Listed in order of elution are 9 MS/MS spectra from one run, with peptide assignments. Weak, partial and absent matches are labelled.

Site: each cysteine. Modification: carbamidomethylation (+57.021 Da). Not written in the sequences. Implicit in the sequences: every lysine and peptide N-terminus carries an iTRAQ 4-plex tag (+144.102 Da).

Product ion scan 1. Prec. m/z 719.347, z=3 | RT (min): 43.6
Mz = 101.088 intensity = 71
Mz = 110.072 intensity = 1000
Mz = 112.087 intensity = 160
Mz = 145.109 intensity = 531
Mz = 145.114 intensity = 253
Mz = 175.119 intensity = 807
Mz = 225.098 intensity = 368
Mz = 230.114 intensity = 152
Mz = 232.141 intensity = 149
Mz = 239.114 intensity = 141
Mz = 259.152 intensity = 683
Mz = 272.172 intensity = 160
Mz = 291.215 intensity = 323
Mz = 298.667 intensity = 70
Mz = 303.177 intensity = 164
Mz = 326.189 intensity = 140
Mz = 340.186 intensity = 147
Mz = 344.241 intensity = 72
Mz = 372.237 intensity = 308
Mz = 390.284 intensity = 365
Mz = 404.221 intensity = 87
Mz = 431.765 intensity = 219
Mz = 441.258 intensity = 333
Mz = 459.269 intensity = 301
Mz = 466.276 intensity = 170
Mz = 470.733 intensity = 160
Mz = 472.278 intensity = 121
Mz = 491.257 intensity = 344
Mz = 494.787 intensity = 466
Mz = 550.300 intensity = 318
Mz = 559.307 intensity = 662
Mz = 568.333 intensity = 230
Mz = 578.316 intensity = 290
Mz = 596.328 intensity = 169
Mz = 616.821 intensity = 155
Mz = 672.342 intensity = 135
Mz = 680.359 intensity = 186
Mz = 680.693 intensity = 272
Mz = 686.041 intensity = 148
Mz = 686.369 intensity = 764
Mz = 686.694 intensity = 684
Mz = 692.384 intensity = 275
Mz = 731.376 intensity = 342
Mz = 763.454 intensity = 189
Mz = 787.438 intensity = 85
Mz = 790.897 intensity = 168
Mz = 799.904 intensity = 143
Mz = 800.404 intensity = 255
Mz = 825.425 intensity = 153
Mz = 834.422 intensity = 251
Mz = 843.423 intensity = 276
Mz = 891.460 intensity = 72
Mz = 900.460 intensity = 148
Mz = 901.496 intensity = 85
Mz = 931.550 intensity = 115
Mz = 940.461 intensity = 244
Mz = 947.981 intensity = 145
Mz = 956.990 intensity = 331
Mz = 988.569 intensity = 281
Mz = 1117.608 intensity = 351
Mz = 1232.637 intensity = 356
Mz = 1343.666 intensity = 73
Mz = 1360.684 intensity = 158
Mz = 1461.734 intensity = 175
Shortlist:
1. NLSHTQDEGS[+79.9663]VKSTQR selected as M+1 (prob. 0.99)
Elemental formula: C79[13C]6H144N27[15N]2O34P | Monoisotopic mass: 2154.0310 Da | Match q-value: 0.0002 | From protein: Uveal autoantigen with coiled-coil domains and ankyrin repeats (Uaca, Q8CGB3)
Assignments: 110.072: imm(H), 112.087: imm(R-NH3), 145.109: whole tag, 175.119: y1, 225.098: int. SH, 230.114: int. TQ, 239.114: int. HT, 259.152: b1, 298.667: b4^2, 303.177: y2, 340.186: b5-H2O^2, 344.241: a2, 372.237: b2, 404.221: y3, 431.765: y6^2, 441.258: b3-H2O, 459.269: b3, 466.276: y7-H3PO4^2, 470.733: b7^2, 491.257: y4, 494.787: y8-H3PO4^2, 559.307: y9-H3PO4^2, 568.333: a4, 578.316: b4-H2O, 596.328: b4, 616.821: y10-H3PO4^2, 731.376: y12-H3PO4^2, 763.454: y5, 799.904: y13-H3PO4^2, 800.404: y13-H3PO4^2 M+1, 843.423: y14-H3PO4^2, 931.550: y7-H3PO4, 940.461: b7, 988.569: y8-H3PO4, 1117.608: y9-H3PO4, 1232.637: y10-H3PO4, 1360.684: y11-H3PO4, 1461.734: y12-H3PO4

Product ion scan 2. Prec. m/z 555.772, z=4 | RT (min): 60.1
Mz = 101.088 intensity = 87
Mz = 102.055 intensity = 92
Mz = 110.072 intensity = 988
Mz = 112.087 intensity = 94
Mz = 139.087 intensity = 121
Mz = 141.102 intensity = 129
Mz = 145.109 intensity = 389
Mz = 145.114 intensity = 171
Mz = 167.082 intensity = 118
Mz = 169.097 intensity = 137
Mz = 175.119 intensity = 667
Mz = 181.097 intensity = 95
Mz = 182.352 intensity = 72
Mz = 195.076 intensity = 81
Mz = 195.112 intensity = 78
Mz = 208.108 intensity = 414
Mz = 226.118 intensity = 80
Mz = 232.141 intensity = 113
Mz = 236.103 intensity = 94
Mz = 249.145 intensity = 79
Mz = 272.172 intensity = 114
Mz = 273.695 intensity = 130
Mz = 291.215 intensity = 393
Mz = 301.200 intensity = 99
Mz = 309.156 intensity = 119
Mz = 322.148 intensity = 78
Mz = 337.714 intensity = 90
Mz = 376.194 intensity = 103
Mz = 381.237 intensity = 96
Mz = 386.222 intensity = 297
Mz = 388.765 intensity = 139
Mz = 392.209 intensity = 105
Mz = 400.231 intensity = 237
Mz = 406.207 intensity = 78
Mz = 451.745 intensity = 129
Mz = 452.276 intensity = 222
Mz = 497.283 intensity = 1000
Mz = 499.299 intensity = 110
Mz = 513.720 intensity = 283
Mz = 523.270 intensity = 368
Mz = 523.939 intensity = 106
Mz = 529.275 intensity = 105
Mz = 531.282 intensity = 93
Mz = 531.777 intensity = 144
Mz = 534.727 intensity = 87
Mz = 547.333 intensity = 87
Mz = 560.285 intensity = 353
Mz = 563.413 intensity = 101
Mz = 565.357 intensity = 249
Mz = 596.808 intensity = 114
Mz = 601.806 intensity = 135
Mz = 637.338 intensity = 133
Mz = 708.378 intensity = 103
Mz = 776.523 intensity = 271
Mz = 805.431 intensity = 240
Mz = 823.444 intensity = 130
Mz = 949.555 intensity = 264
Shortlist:
1. HVALHS[+79.9663]ASN[+0.9840]GTPPAGTPPGAR (prob. 0.70)
2. HVALHSASNGTPPAGT[+79.9663]PPGAR selected as M+1 (prob. 0.20)
From protein: Zinc finger and BTB domain-containing protein 20 (Zbtb20, Q8K0L9)
Assignments under the best match: 110.072: imm(H), 112.087: imm(R-NH3), 141.102: int. PA-CO, 145.109: whole tag, 169.097: int. PA, 175.119: y1, 195.112: int. PP, 226.118: int. PAG, 249.145: y5^2, 381.237: b2, 386.222: b6-H3PO4^2, 400.231: y4, 451.745: y10-H2O^2, 452.276: b3, 497.283: y5, 531.282: prec-H3PO4^4, 565.357: b4, 601.806: b11-H3PO4^2, 637.338: y7-H2O, 708.378: y8-H2O, 805.431: y9-H2O, 823.444: y9

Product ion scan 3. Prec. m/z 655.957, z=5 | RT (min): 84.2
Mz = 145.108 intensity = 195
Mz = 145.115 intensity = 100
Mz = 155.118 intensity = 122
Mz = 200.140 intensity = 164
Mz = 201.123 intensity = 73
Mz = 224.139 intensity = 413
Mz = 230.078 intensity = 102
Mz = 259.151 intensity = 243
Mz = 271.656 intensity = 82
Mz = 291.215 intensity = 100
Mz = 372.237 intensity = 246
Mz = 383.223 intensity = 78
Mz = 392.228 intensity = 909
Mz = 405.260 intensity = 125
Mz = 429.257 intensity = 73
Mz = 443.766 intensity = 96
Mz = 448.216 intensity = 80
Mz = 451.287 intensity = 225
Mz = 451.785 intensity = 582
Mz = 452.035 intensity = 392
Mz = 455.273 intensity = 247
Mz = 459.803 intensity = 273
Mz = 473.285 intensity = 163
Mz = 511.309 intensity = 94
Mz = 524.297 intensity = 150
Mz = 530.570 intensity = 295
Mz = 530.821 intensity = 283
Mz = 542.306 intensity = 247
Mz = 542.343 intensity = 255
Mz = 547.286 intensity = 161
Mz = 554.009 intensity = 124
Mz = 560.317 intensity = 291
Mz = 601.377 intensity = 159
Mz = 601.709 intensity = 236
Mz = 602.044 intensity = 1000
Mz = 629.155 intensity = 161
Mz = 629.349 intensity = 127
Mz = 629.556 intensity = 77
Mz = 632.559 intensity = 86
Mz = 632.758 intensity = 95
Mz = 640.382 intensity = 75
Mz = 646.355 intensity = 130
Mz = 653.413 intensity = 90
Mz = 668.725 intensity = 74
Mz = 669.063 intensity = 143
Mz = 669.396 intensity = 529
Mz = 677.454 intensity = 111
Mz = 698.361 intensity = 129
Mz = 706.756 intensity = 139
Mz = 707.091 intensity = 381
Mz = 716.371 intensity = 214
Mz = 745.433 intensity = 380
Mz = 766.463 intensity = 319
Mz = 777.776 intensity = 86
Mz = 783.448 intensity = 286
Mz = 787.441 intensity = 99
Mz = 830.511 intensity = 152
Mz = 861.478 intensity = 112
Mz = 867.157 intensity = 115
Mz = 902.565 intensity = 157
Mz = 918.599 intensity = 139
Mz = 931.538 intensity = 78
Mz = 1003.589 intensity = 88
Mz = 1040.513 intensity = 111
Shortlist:
1. NLTSS[+79.9663]SLNDISDKPEKDQLKNK selected as M+1 (prob. 0.45)
2. NLTSSS[+79.9663]LNDISDKPEKDQLKNK selected as M+1 (prob. 0.35)
3. NLTS[+79.9663]SSLNDISDKPEKDQLKNK selected as M+1 (prob. 0.10)
4. NLTSS[+79.9663]SLN[+0.9840]DISDKPEKDQLKNK (prob. 0.05)
From protein: Electrogenic sodium bicarbonate cotransporter 1 (Slc4a4, O88343)
Assignments under the best match: 145.108: whole tag, 201.123: int. SL, 230.078: int. ND, 259.151: b1, 291.215: y1, 372.237: b2, 405.260: y2, 451.287: y5-NH3^2, 451.785: y5-NH3^2 M+1, 455.273: b3-H2O, 459.803: y5^2, 473.285: b3, 511.309: y9^3, 542.306: b4-H2O, 560.317: b4, 602.044: y10^3, 640.382: y11^3, 653.413: y7^2, 669.396: y12^3, 677.454: y3, 707.091: y13^3, 716.371: b6-H3PO4, 745.433: y14^3, 766.463: y9^2, 783.448: y15^3, 902.565: y10^2, 918.599: y5, 1003.589: y12^2

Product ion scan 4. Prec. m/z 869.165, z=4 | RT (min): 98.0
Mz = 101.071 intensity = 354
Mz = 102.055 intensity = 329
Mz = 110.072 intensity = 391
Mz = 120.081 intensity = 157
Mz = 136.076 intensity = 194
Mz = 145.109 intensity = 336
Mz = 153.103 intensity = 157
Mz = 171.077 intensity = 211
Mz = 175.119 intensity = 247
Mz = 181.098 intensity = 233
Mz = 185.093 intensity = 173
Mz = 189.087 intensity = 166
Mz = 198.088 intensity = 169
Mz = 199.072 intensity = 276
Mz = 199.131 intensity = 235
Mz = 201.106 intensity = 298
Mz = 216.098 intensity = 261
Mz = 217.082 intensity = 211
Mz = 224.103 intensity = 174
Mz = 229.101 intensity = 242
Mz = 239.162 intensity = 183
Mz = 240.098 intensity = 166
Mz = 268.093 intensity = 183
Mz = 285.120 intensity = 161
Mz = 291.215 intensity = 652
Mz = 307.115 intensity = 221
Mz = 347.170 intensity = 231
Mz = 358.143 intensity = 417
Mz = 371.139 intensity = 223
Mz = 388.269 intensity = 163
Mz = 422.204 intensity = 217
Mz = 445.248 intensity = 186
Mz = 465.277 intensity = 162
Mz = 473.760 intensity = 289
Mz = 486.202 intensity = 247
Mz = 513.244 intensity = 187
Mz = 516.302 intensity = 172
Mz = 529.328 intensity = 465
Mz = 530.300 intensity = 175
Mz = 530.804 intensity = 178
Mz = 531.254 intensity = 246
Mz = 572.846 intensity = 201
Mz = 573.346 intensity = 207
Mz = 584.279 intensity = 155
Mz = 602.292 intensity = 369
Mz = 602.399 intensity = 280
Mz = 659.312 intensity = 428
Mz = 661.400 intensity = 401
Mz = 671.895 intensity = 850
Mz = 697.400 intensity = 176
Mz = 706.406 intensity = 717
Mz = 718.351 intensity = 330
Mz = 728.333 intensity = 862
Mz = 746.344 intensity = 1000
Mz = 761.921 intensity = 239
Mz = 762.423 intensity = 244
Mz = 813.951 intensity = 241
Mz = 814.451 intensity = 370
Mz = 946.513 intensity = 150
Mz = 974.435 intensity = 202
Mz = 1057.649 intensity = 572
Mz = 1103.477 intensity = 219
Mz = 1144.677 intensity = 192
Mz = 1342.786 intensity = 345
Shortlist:
1. DSPSAGSPMEQSESTLSQS[+79.9663]PTSPTTRPTLK selected as M+1 (prob. 0.85)
Elemental formula: C135[13C]6H235N38[15N]2O57PS | Monoisotopic mass: 3471.6320 Da | From protein: Rho guanine nucleotide exchange factor 17 (Arhgef17, Q80U35)
Assignments: 101.071: imm(Q), 102.055: imm(E), 145.109: whole tag, 171.077: int. ST-H2O, 185.093: int. SP, 189.087: int. ST, 198.088: int. QS-H2O, 199.072: int. SE-H2O, 201.106: int. PM-CO, 216.098: int. QS, 217.082: int. SE, 229.101: int. PM, 291.215: y1, 347.170: b2, 358.143: int. PME, 486.202: int. PMEQ, 513.244: b4-H2O, 529.328: y8^2, 531.254: b4, 572.846: y9^2, 573.346: y9^2 M+1, 584.279: b5-H2O, 602.292: b5, 602.399: y4, 659.312: b6, 671.895: y11^2, 706.406: y12-H3PO4^2, 718.351: a7, 728.333: b7-H2O, 746.344: b7, 813.951: y14-H3PO4^2, 814.451: y14-H3PO4^2 M+1, 974.435: b9, 1057.649: y8, 1103.477: b10, 1144.677: y9, 1342.786: y11

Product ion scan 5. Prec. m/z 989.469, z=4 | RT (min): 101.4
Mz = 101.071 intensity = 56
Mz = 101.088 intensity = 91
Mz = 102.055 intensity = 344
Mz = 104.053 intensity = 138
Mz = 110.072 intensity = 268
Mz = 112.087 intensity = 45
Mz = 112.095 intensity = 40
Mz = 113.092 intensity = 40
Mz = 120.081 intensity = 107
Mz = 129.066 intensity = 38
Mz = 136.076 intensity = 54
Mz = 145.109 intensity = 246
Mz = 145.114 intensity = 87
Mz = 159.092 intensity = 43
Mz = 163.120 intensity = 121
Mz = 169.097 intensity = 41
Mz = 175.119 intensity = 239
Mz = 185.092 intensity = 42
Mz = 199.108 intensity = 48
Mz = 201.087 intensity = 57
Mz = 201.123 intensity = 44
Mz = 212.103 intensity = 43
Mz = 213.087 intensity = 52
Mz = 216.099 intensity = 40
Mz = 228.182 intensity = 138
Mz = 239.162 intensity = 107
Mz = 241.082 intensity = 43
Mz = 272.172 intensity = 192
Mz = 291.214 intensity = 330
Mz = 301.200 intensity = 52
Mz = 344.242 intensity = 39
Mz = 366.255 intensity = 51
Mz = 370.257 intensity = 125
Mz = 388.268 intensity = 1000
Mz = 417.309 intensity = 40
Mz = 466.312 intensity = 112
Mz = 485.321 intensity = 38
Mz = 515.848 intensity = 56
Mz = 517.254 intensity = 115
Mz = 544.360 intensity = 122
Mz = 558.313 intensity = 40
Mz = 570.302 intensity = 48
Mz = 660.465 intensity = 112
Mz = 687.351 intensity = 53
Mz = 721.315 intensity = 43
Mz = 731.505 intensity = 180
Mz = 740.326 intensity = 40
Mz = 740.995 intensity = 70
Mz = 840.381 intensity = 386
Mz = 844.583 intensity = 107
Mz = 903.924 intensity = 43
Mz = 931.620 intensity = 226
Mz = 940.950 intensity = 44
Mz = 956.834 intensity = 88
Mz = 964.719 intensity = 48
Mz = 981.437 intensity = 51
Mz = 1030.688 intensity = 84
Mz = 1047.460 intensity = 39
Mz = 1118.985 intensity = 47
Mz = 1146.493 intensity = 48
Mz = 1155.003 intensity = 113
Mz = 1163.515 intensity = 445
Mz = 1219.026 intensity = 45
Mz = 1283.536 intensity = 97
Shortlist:
1. RQEEETMDFRSGS[+79.9663]PSDNSGAEEMEVSLAKPK selected as M+1 (prob. 0.80)
2. RQEEETMDFRS[+79.9663]GSPSDNSGAEEMEVSLAKPK selected as M+1 (prob. 0.05)
Positional isomers that this scan does not fully resolve.
From protein: RAC-alpha serine/threonine-protein kinase (Akt1, P31750)
Assignments under the best match: 101.071: imm(Q), 102.055: imm(E), 104.053: imm(M), 112.087: imm(R-NH3), 120.081: imm(F), 129.066: int. GA, 145.109: whole tag, 185.092: int. PS, 201.087: int. AE, 201.123: int. SL, 216.099: int. SGA, 291.214: y1, 344.242: int. AK, 366.255: y4^2, 370.257: y2-H2O, 388.268: y2, 466.312: y6^2, 515.848: y7^2, 544.360: int. SLAK, 558.313: b3, 660.465: y3, 687.351: b4, 731.505: y4, 840.381: b13-H3PO4^2, 844.583: y5, 931.620: y6, 964.719: prec-H3PO4^4, 1030.688: y7, 1118.985: b19-H3PO4^2, 1146.493: b8-NH3, 1163.515: b8, 1219.026: b21-H3PO4^2

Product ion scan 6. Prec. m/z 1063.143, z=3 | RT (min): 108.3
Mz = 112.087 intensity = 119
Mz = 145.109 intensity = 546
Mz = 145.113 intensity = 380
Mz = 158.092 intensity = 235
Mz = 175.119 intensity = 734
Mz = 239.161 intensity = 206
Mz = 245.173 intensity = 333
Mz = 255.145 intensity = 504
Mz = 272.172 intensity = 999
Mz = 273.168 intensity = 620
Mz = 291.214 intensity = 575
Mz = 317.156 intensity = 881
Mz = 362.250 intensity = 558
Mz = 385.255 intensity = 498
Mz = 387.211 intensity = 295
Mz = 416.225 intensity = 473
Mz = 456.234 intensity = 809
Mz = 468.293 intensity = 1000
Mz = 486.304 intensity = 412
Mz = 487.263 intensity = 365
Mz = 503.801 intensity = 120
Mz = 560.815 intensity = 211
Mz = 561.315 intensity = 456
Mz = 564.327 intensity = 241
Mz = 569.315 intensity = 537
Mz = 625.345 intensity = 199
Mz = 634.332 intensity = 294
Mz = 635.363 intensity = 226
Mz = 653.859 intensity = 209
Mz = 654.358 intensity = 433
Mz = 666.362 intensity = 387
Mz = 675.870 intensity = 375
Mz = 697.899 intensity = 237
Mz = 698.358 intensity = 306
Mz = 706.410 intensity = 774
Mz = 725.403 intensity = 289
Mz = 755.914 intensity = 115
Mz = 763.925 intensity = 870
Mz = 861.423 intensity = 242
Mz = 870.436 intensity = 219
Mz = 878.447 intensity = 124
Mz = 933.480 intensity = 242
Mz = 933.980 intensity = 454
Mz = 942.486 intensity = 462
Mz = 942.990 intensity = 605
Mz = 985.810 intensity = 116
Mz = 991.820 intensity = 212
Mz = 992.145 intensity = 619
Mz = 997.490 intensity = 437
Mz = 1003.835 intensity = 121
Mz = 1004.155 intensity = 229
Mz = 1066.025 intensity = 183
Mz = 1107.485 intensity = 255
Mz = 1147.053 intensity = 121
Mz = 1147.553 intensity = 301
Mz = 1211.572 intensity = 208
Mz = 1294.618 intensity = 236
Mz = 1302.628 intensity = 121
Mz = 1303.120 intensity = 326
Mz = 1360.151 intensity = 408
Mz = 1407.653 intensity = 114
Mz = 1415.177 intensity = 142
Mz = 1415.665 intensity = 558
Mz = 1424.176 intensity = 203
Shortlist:
1. QNS[+79.9663]LEYMDQNDDRLKSEADT[+79.9663]LPR selected as M+1 (prob. 0.80)
2. QNS[+79.9663]LEYMDQNDDRLKS[+79.9663]EADTLPR selected as M+1 (prob. 0.20)
Positional isomers that this scan does not fully resolve.
From protein: Hepatic and glial cell adhesion molecule (Hepacam, Q640R3)
Assignments under the best match: 112.087: imm(R-NH3), 145.109: whole tag, 158.092: y1-NH3, 175.119: y1, 245.173: a1, 255.145: y2-NH3, 272.172: y2, 273.168: b1, 385.255: y3, 387.211: b2, 456.234: b3-H3PO4, 468.293: y4-H3PO4, 569.315: b4-H3PO4, 654.358: y6-H3PO4, 698.358: b5-H3PO4, 706.410: y11-H3PO4^2, 763.925: y12-H3PO4^2, 861.423: b6-H3PO4, 942.486: y15-H3PO4^2, 942.990: y15-H3PO4^2 M+1, 1107.485: b8-H3PO4, 1147.053: y18-H3PO4^2, 1147.553: y18-H3PO4^2 M+1, 1211.572: y19-H3PO4^2

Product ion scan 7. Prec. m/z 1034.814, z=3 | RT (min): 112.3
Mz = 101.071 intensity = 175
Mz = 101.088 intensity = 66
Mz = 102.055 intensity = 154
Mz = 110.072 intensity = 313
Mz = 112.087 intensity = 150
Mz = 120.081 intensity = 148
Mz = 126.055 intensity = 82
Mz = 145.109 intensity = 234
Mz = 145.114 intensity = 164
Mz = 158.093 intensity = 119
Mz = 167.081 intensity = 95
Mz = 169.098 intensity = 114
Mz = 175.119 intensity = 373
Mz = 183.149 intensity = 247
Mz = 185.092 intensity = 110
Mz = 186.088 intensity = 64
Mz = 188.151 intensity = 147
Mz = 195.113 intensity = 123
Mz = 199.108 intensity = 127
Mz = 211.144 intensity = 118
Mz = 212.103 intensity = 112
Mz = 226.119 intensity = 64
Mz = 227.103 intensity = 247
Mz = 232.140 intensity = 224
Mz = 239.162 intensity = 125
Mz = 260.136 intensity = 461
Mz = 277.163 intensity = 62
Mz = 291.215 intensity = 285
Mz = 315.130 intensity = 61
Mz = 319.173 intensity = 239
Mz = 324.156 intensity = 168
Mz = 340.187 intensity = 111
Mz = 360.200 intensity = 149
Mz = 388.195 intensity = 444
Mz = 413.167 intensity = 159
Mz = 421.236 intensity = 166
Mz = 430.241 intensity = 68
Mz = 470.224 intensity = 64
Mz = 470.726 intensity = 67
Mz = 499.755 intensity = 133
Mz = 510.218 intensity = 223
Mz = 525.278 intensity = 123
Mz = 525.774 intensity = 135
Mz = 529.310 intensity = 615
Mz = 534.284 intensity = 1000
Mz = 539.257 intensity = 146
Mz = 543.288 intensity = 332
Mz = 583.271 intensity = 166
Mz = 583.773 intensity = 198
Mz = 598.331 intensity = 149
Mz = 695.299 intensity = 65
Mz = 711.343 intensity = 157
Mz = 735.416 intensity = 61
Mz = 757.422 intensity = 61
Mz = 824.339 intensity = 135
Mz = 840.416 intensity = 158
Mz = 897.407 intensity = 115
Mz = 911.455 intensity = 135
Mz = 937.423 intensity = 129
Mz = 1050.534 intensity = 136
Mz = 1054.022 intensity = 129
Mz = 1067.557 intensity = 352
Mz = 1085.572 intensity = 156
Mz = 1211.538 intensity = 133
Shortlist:
1. DQPPEADGQELPLEASDPESRS[+79.9663]PLSGR selected as M+1 (prob. 0.95)
Elemental formula: C123[13C]3H202N36[15N]O52P | Monoisotopic mass: 3100.4108 Da | From protein: Calcium/calmodulin-dependent protein kinase kinase 2 (Camkk2, Q8C078)
Assignments: 101.071: imm(Q), 102.055: imm(E), 112.087: imm(R-NH3), 145.109: whole tag, 158.093: y1-NH3, 175.119: y1, 183.149: int. LP-CO, 186.088: int. GQ, 195.113: int. PP, 199.108: int. PE-CO, 211.144: int. LP, 226.119: int. QP, 227.103: int. PE, 232.140: y2, 260.136: b1, 315.130: int. GQE, 319.173: y3, 324.156: int. PPE, 340.187: int. ELP, 360.200: a2, 388.195: b2, 413.167: int. PEAD, 421.236: y8-H3PO4^2, 470.224: y8^2, 470.726: y8^2 M+1, 510.218: int. PPEAD, 529.310: y5, 534.284: y10-H3PO4^2, 583.271: y10^2, 583.773: y10^2 M+1, 598.331: y6-H3PO4, 711.343: b5, 840.416: y16-H3PO4^2, 897.407: b7, 1054.022: y20-H3PO4^2, 1067.557: y10-H3PO4, 1211.538: b10

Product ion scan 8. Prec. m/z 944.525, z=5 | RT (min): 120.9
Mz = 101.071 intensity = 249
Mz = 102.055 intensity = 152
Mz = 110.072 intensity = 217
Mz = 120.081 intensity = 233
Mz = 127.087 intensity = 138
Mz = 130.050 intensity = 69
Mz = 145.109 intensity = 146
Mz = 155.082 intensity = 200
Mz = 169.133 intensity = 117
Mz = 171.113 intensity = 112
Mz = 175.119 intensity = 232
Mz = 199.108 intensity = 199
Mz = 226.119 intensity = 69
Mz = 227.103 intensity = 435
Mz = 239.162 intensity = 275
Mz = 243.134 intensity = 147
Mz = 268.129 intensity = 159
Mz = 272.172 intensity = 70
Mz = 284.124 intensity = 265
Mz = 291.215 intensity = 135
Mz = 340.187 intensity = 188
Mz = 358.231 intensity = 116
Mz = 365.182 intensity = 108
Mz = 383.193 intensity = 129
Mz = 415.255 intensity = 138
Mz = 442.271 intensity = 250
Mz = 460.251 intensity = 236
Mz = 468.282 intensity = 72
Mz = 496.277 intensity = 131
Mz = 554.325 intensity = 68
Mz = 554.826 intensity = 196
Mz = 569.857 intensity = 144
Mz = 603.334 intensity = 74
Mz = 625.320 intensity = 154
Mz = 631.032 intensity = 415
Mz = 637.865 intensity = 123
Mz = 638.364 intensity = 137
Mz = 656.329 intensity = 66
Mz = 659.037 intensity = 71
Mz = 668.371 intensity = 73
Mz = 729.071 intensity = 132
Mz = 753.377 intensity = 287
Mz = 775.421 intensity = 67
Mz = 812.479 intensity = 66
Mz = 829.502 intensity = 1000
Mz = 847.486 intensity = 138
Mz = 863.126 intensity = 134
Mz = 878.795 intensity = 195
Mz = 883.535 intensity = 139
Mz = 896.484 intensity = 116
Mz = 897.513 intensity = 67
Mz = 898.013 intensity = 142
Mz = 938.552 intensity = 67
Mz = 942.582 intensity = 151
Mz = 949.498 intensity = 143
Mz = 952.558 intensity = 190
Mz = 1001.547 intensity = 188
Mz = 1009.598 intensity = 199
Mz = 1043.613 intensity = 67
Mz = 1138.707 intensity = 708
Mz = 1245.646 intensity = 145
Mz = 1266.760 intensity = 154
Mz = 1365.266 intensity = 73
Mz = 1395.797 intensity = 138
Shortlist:
1. GRPSKS[+79.9663]PNKTPEPLISTGPELQPPTSIEQPVIPKPTSR selected as M+1 (prob. 0.80)
2. GRPS[+79.9663]KSPNKTPEPLISTGPELQPPTSIEQPVIPKPTSR selected as M+1 (prob. 0.10)
Positional isomers that this scan does not fully resolve.
From protein: Mediator of DNA damage checkpoint protein 1 (Mdc1, Q5PSV9)
Assignments under the best match: 101.071: imm(Q), 102.055: imm(E), 127.087: int. GP-CO, 145.109: whole tag, 155.082: int. GP, 171.113: int. TP-CO, 175.119: y1, 199.108: int. TP, 226.119: int. QP, 227.103: int. PE, 243.134: int. EL, 272.172: b5^3, 284.124: int. GPE, 340.187: int. EPL, 358.231: b2, 383.193: int. PPTS, 415.255: y6^2, 442.271: b6-H3PO4^2, 460.251: y4, 496.277: int. PPTSI, 569.857: y9^2, 625.320: int. PPTSIE, 631.032: y16^3, 656.329: int. PTSIEQ, 812.479: y6-NH3, 829.502: y6, 847.486: b12-H3PO4^2, 883.535: b6-H3PO4, 896.484: b12^2, 897.513: y15^2, 898.013: y15^2 M+1, 942.582: y7, 952.558: b14-H3PO4^2, 1001.547: b14^2, 1138.707: y9, 1266.760: y10, 1365.266: b22-H3PO4^2, 1395.797: y11

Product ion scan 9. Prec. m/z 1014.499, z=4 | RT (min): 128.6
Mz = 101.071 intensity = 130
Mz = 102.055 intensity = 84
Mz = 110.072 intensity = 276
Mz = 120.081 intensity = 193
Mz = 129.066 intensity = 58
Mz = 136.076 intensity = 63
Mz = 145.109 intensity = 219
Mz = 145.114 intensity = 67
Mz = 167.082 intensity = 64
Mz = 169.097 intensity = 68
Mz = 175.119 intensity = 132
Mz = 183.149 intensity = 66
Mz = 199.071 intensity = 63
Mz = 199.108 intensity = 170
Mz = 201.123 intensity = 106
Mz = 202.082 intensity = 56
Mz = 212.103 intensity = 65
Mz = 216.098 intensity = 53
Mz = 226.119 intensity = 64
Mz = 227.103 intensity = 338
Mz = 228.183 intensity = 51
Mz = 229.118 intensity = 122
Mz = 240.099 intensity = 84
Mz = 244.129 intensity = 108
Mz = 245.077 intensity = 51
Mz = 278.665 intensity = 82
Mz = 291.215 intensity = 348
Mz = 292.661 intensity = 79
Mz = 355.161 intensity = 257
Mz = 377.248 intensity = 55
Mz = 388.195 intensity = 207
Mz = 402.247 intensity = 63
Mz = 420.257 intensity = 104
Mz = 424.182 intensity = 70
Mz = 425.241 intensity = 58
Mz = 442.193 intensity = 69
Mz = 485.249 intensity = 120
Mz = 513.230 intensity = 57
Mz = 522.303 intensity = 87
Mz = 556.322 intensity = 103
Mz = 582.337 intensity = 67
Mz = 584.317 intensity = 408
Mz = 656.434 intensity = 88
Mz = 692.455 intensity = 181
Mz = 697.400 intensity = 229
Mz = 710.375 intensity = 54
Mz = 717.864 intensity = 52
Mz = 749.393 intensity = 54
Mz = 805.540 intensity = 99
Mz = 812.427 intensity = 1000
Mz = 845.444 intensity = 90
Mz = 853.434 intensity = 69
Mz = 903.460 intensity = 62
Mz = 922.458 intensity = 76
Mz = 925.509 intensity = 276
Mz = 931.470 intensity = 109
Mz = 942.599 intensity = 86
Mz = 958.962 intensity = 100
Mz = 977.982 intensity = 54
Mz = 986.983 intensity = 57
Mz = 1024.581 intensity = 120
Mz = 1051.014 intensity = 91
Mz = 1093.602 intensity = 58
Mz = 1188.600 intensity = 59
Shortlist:
1. ENPVLDIVSNPEQSAVEQGDS[+79.9663]NSSFNEHLKEK selected as M+2 (prob. 0.35)
2. ENPVLDIVSNPEQSAVEQGDSNS[+79.9663]SFNEHLKEK selected as M+2 (prob. 0.30)
3. ENPVLDIVSNPEQSAVEQGDSNSS[+79.9663]FNEHLKEK selected as M+2 (prob. 0.25)
Positional isomers that this scan does not fully resolve.
Assignments under the best match: 101.071: imm(Q), 102.055: imm(E), 110.072: imm(H), 120.081: imm(F), 145.109: whole tag, 199.108: int. PE-CO, 201.123: int. LD-CO, 202.082: int. SN, 212.103: int. NP, 216.098: int. QS, 227.103: int. PE, 229.118: int. LD, 291.215: y1, 355.161: int. PEQ, 388.195: b2, 402.247: y2-H2O, 420.257: y2, 425.241: int. PVLD, 442.193: int. PEQS, 485.249: b3, 513.230: int. PEQSA, 556.322: a4, 584.317: b4, 692.455: y3, 697.400: b5, 805.540: y4, 812.427: b6, 845.444: y12-H3PO4^2, 925.509: b7, 931.470: y14-H3PO4^2, 942.599: y5, 1024.581: b8, 1093.602: b9-H2O

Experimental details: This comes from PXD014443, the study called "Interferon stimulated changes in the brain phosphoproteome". Sample from Mus musculus. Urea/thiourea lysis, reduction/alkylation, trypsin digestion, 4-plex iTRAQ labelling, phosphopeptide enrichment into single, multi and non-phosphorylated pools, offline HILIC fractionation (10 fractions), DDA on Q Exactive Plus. Experimental condition: material: primary astrocytes; extract: singly phosphorylated peptides; fraction: 2. The peptides come from proteins digested with trypsin.